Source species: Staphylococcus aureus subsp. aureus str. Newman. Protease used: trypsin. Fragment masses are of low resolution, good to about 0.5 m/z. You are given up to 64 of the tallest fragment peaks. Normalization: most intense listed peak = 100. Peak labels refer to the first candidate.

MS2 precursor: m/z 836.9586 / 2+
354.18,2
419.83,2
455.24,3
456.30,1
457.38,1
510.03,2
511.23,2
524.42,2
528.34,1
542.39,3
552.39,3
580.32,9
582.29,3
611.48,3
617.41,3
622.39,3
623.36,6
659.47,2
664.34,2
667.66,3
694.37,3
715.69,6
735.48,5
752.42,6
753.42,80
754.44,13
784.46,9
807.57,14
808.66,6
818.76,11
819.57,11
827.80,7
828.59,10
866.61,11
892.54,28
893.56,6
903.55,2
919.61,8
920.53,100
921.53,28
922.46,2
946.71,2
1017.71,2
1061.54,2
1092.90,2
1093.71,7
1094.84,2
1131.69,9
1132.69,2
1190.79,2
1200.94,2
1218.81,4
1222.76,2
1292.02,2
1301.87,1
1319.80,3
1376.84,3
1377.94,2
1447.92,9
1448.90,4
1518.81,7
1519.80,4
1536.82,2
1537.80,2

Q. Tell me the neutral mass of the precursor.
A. From (m/z − 1.00728) × 2 we get 1671.903 Da.

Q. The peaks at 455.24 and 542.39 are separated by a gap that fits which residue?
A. Spacing 87.15 -> serine (S), residue mass 87.03.

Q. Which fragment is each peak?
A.
  455.24 y5
  542.39 y6
  753.42 y8
  866.61 y9
  1093.71 y11
  580.32 b6
  694.37 b7
  807.57 b8
  920.53 b9
  1017.71 b10
  1131.69 b11
  1218.81 b12
  1319.80 b13
  1376.84 b14
  1447.92 b15
  1518.81 b16
  735.48 y8-H2O
  903.55 b9-NH3
  552.39 a6
  892.54 a9
  754.44 y8 isotope
  808.66 b8 isotope
  921.53 b9 isotope
  1094.84 y11 isotope
  1132.69 b11 isotope
  1377.94 b14 isotope
  1448.90 b15 isotope
  1519.80 b16 isotope

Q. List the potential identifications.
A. AR[Label:13C(6)15N(4)]AAAENIIPNSTGAAK[Label:13C(6)15N(2)]
Confidence: confident, 99%
Could also be: -

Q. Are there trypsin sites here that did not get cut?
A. Missed sites: 0.

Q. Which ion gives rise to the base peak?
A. m/z 920.53 corresponds to b9, i.e. the first 9 residues (ARAAAENII), charge 1+.

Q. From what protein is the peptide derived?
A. Glyceraldehyde-3-phosphate dehydrogenase (gapA, P0A038), residues 199 to 215; the same sequence is also encoded elsewhere (other genes: 10).

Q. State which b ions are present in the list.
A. b6, b7, b8, b9, b10, b11, b12, b13, b14, b15 and b16.